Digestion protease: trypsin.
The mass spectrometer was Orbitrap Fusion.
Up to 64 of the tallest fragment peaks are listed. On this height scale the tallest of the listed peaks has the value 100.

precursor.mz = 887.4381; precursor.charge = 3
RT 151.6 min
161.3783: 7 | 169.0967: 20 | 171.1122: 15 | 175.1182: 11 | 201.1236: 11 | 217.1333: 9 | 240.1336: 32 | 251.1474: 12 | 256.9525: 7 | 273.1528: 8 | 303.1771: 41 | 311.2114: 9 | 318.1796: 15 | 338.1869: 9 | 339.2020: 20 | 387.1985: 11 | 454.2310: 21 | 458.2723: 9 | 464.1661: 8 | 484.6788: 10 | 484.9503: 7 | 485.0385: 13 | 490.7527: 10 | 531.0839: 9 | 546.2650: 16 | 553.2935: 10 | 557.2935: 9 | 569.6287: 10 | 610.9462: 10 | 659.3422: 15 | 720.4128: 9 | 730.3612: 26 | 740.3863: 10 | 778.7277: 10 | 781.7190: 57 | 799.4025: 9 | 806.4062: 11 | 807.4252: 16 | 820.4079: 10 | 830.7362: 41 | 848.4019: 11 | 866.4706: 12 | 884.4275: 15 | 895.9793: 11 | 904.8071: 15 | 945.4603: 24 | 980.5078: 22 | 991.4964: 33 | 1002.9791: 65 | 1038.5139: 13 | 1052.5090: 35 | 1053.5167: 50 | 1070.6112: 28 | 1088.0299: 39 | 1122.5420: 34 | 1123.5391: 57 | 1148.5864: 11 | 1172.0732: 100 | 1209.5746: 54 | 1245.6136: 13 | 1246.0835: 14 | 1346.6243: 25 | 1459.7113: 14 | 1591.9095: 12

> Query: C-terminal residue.
Arginine, R.

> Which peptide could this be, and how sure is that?
GIFPAAVDLTTDLHSMGQFIQDGAR
Confidence: 90%

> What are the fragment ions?
175.1182 (y1), 303.1771 (y3), 546.2650 (y5), 659.3422 (y6), 806.4062 (y7), 991.4964 (y9), 1122.5420 (y10), 1209.5746 (y11), 1346.6243 (y12), 1459.7113 (y13), 730.3612 (y13(2+)), 945.4603 (y17(2+)), 1002.9791 (y18(2+)), 1052.5090 (y19(2+)), 1088.0299 (y20(2+)), 1123.5391 (y21(2+)), 1172.0732 (y22(2+)), 781.7190 (y22(3+)), 1245.6136 (y23(2+)), 830.7362 (y23(3+)), 171.1122 (b2), 318.1796 (b3), 866.4706 (b9-18), 169.0967 (int. PA), 240.1336 (int. PAA), 339.2020 (int. PAAV), 454.2310 (int. PAAVD)